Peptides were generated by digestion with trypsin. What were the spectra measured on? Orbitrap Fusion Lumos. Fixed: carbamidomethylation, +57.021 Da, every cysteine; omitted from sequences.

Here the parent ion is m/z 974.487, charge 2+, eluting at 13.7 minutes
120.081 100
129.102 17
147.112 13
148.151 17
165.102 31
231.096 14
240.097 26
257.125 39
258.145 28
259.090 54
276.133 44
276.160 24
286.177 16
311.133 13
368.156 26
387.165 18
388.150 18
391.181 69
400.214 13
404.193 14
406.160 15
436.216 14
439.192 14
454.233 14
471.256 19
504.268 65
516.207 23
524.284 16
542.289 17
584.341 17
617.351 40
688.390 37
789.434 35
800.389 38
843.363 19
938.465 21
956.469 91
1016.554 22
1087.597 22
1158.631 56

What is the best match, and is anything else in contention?
- EEFQQQAANLTAIIDEK | 99%

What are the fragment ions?
imm. F 120.081, y1-H2O 129.102, y1 147.112, a2 231.096, int(QQ) 257.125, y2-H2O 258.145, b2 259.090, int(FQ) 276.133, y2 276.160, int(LTA) 286.177, b3-H2O 388.150, y3 391.181, int(FQQ) 404.193, b3 406.160, y4 504.268, b4-H2O 516.207, y5 617.351, y6 688.390, y7 789.434, b7-H2O 843.363, y9 1016.554, y10 1087.597, y11 1158.631

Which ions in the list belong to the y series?
y1, y2, y3, y4, y5, y6, y7, y9, y10 and y11.

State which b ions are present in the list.
b2 and b3.